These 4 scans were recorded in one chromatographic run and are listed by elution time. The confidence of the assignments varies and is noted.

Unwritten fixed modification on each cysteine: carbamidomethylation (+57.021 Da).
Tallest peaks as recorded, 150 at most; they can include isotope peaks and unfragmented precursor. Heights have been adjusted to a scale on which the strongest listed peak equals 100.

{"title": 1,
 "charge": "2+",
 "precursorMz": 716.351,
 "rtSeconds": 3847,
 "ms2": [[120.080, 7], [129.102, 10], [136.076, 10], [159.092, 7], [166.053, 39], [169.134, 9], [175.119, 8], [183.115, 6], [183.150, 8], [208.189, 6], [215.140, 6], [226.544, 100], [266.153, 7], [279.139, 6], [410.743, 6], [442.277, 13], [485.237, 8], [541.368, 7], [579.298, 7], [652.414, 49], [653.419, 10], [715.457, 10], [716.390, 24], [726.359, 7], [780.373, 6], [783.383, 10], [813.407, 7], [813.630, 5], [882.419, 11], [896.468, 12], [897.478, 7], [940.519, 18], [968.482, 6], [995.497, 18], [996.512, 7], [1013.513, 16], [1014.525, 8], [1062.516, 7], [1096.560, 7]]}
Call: VIHDNFGIAEGLM[+15.9949], high
PTMs: oxidation on M13 | Formula: C63H98N16O20S | Explained intensity: 21% | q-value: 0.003
Explained peaks: 166.053 (y1); 279.139 (y2); 579.298 (b5); 726.359 (b6); 783.383 (b7); 896.468 (b8); 1096.560 (b10); 215.140 (y2-CH4SO); 120.080 (immonium F); 897.478 (b8 M+1)

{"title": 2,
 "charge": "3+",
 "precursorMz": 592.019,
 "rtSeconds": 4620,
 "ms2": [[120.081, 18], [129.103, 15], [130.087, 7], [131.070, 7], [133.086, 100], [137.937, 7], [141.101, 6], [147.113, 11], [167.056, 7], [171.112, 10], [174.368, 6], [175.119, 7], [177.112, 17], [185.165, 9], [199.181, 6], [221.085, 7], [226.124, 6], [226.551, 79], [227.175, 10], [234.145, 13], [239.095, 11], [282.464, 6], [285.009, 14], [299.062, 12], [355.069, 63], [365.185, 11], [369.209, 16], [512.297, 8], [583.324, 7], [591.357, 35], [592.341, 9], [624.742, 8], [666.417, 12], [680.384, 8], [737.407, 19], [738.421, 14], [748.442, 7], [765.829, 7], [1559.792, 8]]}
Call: TPQLLLLSGIGPASHLR via the M+1 peak, low / TPQILLLSGIGPASHLR via the M+1 peak, low
Explained peaks under the best match: 175.119 (y1); 512.297 (y4); 583.324 (y5); 680.384 (y6); 737.407 (y7); 369.209 (y7(2+)); 666.417 (b6); 171.112 (a2)

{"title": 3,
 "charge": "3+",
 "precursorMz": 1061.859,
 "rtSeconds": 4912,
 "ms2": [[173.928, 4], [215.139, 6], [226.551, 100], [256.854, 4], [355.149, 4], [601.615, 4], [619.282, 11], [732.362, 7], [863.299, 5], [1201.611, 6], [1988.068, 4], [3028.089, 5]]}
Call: TLATLAVTHPQSVAACNMDLENLISDQNR via the M+1 peak, low
Explained peaks: 619.282 (y5); 732.362 (y6); 1201.611 (y10); 215.139 (b2)

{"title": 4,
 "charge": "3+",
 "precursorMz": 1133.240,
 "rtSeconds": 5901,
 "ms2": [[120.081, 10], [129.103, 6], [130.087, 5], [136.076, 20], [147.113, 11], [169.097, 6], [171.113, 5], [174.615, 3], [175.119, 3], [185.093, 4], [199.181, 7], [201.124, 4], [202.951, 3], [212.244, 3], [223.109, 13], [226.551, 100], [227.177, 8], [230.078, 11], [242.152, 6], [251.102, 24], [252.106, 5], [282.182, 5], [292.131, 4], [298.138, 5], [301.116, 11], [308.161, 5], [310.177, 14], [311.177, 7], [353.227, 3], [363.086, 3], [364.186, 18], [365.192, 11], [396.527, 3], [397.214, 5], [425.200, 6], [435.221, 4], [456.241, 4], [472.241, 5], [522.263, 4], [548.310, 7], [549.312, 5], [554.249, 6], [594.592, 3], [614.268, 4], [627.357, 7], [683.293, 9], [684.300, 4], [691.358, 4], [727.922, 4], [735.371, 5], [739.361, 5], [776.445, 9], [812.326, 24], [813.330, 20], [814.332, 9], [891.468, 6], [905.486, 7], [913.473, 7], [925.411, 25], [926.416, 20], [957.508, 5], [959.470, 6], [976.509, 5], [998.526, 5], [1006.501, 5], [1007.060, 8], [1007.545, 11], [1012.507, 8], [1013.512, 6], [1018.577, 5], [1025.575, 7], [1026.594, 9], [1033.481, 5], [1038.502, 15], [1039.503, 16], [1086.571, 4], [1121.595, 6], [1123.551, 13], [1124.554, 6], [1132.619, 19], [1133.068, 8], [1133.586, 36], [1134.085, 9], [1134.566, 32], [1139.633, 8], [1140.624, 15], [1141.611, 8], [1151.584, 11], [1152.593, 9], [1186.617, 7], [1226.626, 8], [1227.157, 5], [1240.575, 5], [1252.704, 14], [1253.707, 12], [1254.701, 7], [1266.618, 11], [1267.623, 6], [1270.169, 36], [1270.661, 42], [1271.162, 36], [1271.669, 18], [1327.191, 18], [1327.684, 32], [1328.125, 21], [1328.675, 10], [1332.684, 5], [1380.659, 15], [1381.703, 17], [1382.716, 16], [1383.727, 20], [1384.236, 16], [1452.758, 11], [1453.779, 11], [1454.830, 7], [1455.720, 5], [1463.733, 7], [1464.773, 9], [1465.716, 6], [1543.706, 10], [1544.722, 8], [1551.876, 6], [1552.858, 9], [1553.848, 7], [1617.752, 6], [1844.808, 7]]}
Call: SYLIAVQHLNIEAVN[+0.9840]DAYNDLLIEEEDYK via the M+2 peak, low / SYLIAVQHLNIEAVNDAYNDLLIEEEDYK via the M+3 peak, very low
Explained peaks under the best match: 147.113 (y1); 310.177 (y2); 425.200 (y3); 554.249 (y4); 683.293 (y5); 812.326 (y6); 925.411 (y7); 1038.502 (y8); 1151.584 (y9); 1266.618 (y10); 1380.659 (y11); 1543.706 (y12); 1844.808 (y15); 251.102 (b2); 364.186 (b3); 548.310 (b5); 1025.575 (b9); 1139.633 (b10); 1252.704 (b11); 1452.758 (b13); 1551.876 (b14); 776.445 (b14(2+)); 891.468 (b16(2+)); 129.103 (y1-H2O); 130.087 (y1-NH3); 1121.595 (b10-H2O); 223.109 (a2); 365.192 (internal-VQH); 136.076 (immonium Y); 252.106 (b2 M+1); 311.177 (y2 M+1); 549.312 (b5 M+1); 684.300 (y5 M+1); 813.330 (y6 M+1); 814.332 (y6 M+2); 926.416 (y7 M+1); 1039.503 (y8 M+1); 1152.593 (y9 M+1); 1253.707 (b11 M+1); 1254.701 (b11 M+2); 1267.623 (y10 M+1); 1544.722 (y12 M+1)

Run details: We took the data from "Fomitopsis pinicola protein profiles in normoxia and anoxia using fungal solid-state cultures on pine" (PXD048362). Sample origin: Fomitopsis pinicola. Digested with trypsin. For these measurements the instrument was Orbitrap Exploris 480.